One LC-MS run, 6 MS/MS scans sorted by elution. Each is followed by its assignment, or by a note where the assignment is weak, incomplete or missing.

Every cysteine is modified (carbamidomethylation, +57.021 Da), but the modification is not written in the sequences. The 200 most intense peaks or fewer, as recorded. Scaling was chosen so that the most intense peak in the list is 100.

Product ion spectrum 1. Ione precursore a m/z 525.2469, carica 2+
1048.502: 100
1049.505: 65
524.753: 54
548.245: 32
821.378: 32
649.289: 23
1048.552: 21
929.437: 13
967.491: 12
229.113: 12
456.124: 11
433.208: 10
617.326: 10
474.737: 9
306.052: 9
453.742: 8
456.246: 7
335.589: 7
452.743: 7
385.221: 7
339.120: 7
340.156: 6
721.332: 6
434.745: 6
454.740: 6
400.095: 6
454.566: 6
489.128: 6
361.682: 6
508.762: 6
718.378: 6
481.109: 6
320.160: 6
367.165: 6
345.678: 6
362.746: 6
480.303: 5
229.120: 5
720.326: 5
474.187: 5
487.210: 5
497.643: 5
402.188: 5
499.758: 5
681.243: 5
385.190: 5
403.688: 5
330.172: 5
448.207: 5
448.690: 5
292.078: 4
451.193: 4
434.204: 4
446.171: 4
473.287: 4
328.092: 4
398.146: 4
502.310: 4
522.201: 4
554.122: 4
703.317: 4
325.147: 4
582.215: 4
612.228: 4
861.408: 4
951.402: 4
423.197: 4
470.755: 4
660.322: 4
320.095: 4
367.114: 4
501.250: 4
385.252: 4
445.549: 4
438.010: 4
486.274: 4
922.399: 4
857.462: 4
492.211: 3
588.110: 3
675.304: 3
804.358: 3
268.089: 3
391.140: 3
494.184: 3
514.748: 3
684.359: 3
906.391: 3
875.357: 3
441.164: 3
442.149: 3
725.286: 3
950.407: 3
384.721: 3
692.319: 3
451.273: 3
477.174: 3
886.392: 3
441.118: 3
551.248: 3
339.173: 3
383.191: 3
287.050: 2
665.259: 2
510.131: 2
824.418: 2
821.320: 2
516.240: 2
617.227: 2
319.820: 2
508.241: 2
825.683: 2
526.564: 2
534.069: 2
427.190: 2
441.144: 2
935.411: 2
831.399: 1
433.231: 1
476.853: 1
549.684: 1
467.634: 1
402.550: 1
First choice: VETATN(+0.98)GNSR, probability 0.85; VETATNGN(+0.98)SR, probability 0.10
The doubt is over which residue is modified.
Molecular formula: C40H68N14O19 | Cleavages seen: 7 of 9 | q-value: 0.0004 | Taxon: Caulobacter vibrioides | Order not shown by the fragments: G7-S9
Ions assigned (best match): 433.208 is y4; 548.245 is y5; 649.289 is y6; 325.147 is y6 2+; 720.326 is y7; 821.378 is y8; 950.407 is y9; 229.120 is b2; 330.172 is b3; 875.357 is b9; 804.358 is y8-NH3; 402.188 is y8-H2O 2+; 383.191 is b4-H2O; 516.240 is prec-H2O 2+

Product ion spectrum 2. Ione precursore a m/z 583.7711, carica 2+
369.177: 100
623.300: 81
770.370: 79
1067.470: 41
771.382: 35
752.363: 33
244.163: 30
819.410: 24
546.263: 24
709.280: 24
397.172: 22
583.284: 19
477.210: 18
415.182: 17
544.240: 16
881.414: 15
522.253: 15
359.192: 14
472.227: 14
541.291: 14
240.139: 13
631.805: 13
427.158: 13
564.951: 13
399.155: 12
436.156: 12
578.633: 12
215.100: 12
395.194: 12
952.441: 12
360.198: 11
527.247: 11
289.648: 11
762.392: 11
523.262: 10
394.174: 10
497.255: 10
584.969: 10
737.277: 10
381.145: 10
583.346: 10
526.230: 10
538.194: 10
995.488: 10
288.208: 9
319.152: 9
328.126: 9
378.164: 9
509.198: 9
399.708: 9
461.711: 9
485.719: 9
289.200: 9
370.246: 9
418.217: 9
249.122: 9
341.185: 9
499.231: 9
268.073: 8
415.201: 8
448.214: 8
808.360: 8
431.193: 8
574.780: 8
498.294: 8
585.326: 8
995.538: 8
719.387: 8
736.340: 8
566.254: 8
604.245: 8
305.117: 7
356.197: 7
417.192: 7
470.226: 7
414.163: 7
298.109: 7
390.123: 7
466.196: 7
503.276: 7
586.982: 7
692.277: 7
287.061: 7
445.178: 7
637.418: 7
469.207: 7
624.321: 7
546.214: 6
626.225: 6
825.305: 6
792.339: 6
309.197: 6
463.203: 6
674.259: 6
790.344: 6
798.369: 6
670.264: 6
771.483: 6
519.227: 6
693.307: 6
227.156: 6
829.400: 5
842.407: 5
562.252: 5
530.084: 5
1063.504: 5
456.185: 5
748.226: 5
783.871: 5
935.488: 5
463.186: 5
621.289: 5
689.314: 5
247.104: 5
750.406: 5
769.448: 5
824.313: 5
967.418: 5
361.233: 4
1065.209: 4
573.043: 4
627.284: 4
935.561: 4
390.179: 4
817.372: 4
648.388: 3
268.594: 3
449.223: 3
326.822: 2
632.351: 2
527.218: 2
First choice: VDAE(-18.01)FTYDPK, probability 0.85
Molecular formula: C54H75N11O18 | Cleavages seen: 8 of 9 | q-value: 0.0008 | Taxon: Caulobacter vibrioides | Order not shown by the fragments: P9-K10
Ions assigned: 244.163 is y2; 359.192 is y3; 522.253 is y4; 623.300 is y5; 770.370 is y6; 881.414 is y7; 952.441 is y8; 1067.470 is y9; 215.100 is b2; 397.172 is b4; 544.240 is b5; 808.360 is b7; 341.185 is y3-H2O; 752.363 is y6-H2O; 526.230 is b5-H2O; 627.284 is b6-H2O; 790.344 is b7-H2O; 369.177 is a4; 431.193 is int. AE(-18.01)FT

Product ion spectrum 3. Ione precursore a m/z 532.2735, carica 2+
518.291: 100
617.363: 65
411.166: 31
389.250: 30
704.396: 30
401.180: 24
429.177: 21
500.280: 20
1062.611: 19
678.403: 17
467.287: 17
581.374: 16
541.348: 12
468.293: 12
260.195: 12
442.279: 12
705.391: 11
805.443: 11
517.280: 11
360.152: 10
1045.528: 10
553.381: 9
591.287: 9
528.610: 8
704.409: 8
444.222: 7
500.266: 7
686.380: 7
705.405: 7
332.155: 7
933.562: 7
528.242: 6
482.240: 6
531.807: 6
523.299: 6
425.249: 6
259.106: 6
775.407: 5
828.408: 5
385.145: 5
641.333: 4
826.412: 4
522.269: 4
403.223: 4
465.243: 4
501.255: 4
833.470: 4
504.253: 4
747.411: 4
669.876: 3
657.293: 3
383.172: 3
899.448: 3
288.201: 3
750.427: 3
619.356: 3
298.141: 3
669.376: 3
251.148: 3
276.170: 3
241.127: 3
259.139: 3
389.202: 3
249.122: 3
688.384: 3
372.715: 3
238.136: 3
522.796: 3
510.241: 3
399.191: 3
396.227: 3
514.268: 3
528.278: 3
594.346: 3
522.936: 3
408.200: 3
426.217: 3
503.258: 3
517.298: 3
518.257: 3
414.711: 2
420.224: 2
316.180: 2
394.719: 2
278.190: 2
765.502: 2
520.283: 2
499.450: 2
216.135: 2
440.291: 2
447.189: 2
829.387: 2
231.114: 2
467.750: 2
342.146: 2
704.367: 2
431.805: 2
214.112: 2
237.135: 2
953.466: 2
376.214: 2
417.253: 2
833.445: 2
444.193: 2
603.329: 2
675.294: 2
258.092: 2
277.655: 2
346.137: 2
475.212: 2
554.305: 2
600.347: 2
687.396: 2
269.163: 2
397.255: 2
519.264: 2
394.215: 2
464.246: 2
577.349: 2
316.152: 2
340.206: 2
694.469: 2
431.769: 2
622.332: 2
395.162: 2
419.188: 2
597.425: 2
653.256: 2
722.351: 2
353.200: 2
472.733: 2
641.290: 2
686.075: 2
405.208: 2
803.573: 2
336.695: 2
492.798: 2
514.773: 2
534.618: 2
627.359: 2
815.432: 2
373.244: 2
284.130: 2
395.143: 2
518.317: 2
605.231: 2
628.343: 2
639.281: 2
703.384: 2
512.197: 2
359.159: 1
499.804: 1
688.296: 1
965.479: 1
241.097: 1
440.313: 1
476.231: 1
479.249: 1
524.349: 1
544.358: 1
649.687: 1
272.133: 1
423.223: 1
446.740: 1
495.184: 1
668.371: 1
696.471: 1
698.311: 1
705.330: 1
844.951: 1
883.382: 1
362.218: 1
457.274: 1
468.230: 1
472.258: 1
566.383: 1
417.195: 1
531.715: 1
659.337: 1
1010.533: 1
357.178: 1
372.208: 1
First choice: (-18.01)-EFTSVELTR, probability 0.70
Ions assigned: 276.170 is y2; 389.250 is y3; 518.291 is y4; 617.363 is y5; 704.396 is y6; 805.443 is y7; 403.223 is y7 2+; 259.106 is b2; 360.152 is b3; 447.189 is b4; 675.294 is b6; 259.139 is y2-NH3; 500.280 is y4-H2O; 600.347 is y5-NH3; 686.380 is y6-H2O; 394.215 is y7-H2O 2+; 394.719 is y7-NH3 2+; 467.750 is y8-H2O 2+; 241.097 is b2-H2O; 342.146 is b3-H2O; 429.177 is b4-H2O; 528.242 is b5-H2O; 657.293 is b6-H2O; 231.114 is a2; 332.155 is a3; 249.122 is int. FT; 298.141 is int. SVE-H2O; 316.152 is int. SVE; 417.195 is int. TSVE

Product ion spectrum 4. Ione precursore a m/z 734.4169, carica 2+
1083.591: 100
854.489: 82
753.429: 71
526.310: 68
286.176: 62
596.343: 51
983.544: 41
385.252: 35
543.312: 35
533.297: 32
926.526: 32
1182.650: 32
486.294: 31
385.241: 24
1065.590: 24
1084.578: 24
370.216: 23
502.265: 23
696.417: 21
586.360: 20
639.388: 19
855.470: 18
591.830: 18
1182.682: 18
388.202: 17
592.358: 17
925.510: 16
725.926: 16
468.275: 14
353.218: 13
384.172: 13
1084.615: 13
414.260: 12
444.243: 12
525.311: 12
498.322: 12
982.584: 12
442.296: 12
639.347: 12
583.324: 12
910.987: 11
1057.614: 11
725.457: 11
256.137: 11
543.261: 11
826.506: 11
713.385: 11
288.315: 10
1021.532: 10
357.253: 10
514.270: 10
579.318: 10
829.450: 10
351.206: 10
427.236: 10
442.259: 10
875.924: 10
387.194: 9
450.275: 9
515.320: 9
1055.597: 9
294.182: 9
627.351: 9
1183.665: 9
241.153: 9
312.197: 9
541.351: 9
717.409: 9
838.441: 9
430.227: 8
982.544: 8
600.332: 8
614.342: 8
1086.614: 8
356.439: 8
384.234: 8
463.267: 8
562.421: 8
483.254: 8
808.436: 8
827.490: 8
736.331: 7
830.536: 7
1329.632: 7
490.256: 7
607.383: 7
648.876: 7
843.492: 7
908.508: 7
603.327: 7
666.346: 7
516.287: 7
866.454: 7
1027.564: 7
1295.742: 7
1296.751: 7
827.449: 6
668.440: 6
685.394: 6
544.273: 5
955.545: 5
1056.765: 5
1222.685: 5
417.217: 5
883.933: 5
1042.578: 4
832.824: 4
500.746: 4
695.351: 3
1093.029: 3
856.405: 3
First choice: unknown

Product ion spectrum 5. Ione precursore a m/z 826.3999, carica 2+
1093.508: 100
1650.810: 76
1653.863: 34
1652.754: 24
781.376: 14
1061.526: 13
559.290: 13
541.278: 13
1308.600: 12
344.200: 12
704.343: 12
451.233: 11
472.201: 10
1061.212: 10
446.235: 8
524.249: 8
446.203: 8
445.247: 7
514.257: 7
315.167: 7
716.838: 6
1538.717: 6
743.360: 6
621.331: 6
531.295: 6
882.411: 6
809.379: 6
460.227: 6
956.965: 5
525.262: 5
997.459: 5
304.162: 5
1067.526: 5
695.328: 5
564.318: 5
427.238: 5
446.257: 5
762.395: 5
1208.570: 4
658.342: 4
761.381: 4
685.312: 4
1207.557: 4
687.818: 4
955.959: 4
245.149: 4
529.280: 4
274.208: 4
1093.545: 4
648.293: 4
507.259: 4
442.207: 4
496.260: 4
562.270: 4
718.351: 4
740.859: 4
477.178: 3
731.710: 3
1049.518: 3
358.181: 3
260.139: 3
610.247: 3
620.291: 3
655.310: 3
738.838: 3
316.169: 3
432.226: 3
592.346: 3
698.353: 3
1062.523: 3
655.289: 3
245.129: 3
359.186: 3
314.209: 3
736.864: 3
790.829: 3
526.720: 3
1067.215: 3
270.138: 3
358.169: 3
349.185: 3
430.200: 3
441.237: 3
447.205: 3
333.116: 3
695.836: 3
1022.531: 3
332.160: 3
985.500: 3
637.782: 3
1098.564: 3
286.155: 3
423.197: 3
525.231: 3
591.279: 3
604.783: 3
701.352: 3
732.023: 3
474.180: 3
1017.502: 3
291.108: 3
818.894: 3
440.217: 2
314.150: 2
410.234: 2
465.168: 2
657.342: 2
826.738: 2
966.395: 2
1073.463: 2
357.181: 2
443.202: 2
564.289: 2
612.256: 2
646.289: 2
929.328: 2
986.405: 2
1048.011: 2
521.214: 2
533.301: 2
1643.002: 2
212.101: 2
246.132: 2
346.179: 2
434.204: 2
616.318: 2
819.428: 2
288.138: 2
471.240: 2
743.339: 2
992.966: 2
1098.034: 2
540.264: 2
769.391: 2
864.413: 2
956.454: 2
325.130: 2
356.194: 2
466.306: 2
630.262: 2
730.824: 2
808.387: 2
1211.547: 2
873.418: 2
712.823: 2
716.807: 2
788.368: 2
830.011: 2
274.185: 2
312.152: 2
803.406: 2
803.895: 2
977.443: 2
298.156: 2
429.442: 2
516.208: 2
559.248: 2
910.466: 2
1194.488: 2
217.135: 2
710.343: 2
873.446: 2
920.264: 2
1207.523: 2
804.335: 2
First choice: IMVTNPNTCGLFER, probability 0.99
Molecular formula: C70H114N20O22S2 | Cleavages seen: 11 of 13 | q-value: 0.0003 | Taxon: Caulobacter vibrioides | Cleavage: one end was not made by the enzyme | Order not shown by the fragments: P6-N7, E13-R14
Ions assigned: 304.162 is y2; 451.233 is y3; 564.318 is y4; 621.331 is y5; 781.376 is y6; 882.411 is y7; 1093.508 is y9; 1207.557 is y10; 1308.600 is y11; 704.343 is y12 2+; 1538.717 is y13; 245.129 is b2; 344.200 is b3; 445.247 is b4; 559.290 is b5; 286.155 is y2-H2O; 434.204 is y3-NH3; 864.413 is y7-H2O; 646.289 is y11-NH3 2+; 695.328 is y12-H2O 2+; 427.238 is b4-H2O; 541.278 is b5-H2O; 217.135 is a2; 531.295 is a5; 315.167 is int. VTN; 316.169 is int. VTN 13C; 1208.570 is y10 13C

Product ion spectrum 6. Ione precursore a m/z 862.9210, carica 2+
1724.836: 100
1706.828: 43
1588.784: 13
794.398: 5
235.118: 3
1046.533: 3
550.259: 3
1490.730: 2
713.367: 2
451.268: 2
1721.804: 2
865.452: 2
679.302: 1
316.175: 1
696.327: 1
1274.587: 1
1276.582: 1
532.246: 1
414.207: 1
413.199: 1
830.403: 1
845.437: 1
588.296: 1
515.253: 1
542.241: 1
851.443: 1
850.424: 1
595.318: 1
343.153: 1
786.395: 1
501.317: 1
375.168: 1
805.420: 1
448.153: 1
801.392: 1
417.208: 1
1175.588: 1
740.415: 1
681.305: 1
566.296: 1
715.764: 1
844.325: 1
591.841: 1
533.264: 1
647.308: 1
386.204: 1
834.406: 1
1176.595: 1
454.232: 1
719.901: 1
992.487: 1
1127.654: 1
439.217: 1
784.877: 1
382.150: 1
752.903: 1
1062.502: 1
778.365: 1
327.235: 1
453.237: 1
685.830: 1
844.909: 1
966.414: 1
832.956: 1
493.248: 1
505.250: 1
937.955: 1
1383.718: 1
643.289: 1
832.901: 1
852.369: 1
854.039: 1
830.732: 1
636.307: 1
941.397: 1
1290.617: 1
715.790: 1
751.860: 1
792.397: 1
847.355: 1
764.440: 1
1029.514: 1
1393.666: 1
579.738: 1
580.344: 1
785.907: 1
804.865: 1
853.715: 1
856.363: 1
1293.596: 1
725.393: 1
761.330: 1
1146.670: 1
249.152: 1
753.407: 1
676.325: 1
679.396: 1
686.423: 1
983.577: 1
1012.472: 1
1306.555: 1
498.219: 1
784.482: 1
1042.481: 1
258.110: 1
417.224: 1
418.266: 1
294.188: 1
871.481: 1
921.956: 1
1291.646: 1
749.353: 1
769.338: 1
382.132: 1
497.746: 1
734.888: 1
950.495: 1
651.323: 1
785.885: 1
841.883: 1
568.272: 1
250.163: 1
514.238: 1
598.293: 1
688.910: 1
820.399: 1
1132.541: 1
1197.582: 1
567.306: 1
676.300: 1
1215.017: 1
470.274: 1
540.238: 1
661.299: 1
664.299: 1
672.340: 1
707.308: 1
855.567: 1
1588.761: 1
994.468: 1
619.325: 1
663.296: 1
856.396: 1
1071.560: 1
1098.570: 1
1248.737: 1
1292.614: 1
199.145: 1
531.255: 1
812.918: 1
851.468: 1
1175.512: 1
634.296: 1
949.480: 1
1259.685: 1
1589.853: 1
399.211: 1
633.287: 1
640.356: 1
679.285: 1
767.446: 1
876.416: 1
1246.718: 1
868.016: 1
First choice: HPVTDEPVHFDLYR, probability 0.90
Molecular formula: C79H113N21O23 | Cleavages seen: 11 of 13 | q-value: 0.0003 | Taxon: Caulobacter vibrioides | Cleavage: one end was not made by the enzyme | Order not shown by the fragments: L12-R14
Ions assigned: 451.268 is y3; 566.296 is y4; 713.367 is y5; 850.424 is y6; 949.480 is y7; 1046.533 is y8; 1175.588 is y9; 588.296 is y9 2+; 1290.617 is y10; 696.327 is y11 2+; 1490.730 is y12; 794.398 is y13 2+; 235.118 is b2; 550.259 is b5; 679.302 is b6; 1012.472 is b9; 1274.587 is b11; 1029.514 is y8-NH3; 515.253 is y8-NH3 2+; 316.175 is b3-H2O; 417.224 is b4-H2O; 532.246 is b5-H2O; 661.299 is b6-H2O; 994.468 is b9-H2O; 497.746 is b9-H2O 2+; 1724.836 is prec; 1176.595 is y9 13C

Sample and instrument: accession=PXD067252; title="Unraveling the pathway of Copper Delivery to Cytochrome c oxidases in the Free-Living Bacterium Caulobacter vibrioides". organism=Caulobacter vibrioides NA1000. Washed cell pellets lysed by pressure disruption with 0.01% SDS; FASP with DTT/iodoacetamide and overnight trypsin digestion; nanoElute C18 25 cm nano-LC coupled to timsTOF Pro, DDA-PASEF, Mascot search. Conditions of this sample: strain: NA1000; material: whole cells. Digested with trypsin. The peptides were measured on timsTOF Pro.